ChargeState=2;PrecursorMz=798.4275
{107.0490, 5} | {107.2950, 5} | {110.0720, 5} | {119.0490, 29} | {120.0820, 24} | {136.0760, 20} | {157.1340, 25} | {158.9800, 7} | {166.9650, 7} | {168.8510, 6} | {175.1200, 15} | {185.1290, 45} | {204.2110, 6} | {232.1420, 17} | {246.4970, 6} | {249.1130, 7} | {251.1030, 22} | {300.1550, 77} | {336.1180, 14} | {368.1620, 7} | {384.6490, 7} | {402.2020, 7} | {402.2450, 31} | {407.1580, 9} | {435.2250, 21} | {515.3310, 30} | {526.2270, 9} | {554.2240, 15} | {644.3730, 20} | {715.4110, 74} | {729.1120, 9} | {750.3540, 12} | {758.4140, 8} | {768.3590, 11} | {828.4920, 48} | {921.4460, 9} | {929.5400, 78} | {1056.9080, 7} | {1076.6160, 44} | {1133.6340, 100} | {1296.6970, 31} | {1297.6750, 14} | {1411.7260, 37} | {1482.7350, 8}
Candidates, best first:
1) IADYGFTLAELGLGR, 0.99
Mods: none
Formula: C73H114N18O22
Precursor mass error: +3.1 ppm
Intensity explained: 78%
Protein: H-NS histone family protein (C7S16_3828, A0AAW9D6T7)
Taxon: Burkholderia thailandensis
Measured neutral mass: 1594.840 Da
Residues whose order the peaks leave open: I1-A2, G12-L13
Ion assignments: 120.0820 immonium F | 136.0760 immonium Y | 157.1340 a2 | 175.1200 y1 | 185.1290 b2 | 232.1420 y2 | 300.1550 b3 | 336.1180 int DYG | 368.1620 int YGF | 402.2450 y4 | 407.1580 int ADYG | 515.3310 y5 | 644.3730 y6 | 715.4110 y7 | 750.3540 b7-H2O | 768.3590 b7 | 828.4920 y8 | 929.5400 y9 | 1076.6160 y10 | 1133.6340 y11 | 1296.6970 y12 | 1411.7260 y13

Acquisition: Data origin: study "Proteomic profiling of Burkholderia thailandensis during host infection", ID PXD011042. Species listed for the study: Homo sapiens and Burkholderia thailandensis. Experimental condition: extract: total lysate (input); fraction: gel band 10. Protease: trypsin. Run on Q Exactive.